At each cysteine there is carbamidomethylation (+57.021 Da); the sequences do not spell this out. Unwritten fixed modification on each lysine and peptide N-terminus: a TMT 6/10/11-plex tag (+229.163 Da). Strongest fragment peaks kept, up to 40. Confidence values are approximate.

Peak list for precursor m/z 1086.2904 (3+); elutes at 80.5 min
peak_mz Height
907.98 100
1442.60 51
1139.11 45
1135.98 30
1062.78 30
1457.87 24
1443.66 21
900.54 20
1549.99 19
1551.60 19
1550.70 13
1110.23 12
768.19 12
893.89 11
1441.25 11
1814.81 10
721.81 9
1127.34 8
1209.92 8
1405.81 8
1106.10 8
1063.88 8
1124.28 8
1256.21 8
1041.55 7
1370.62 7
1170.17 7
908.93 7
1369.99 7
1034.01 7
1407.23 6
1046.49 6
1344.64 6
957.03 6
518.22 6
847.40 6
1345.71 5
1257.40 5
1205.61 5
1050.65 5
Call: LTGAGGGGCGITLLKPGLEQATVEAAK
Match confidence: 99%
PTMs: only the fixed ones
Formula: C134[13C]12H249N34[15N]3O43S
Error: +0.7 ppm
Matched intensity: 54%
Cleavages seen: 13 of 26
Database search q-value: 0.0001
Source protein: Mevalonate kinase (Mvk, Q9R008)
Protein's organism: Mus musculus
Stretches of unproven order: G3-L13, P16-L18, V23-E24
Marked peaks: {"y3": 518.22, "y12++": 721.81, "y6": 847.40, "y13++": 900.54, "b15++": 907.98, "b18++": 1041.55, "y8": 1046.49, "b19++": 1106.10, "b20++": 1170.17, "b21++": 1205.61, "b22++": 1256.21, "b13": 1344.64, "b25++": 1405.81, "y25++": 1407.23, "b26++": 1441.25, "y12": 1442.60, "y12 isotope": 1443.66, "y26++": 1457.87, "b15": 1814.81}

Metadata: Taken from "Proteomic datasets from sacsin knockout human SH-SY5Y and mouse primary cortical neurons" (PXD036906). Species: Mus musculus. Digestion: trypsin. Dissociation method: CID. MS2 resolution: low (0.5 m/z tolerance).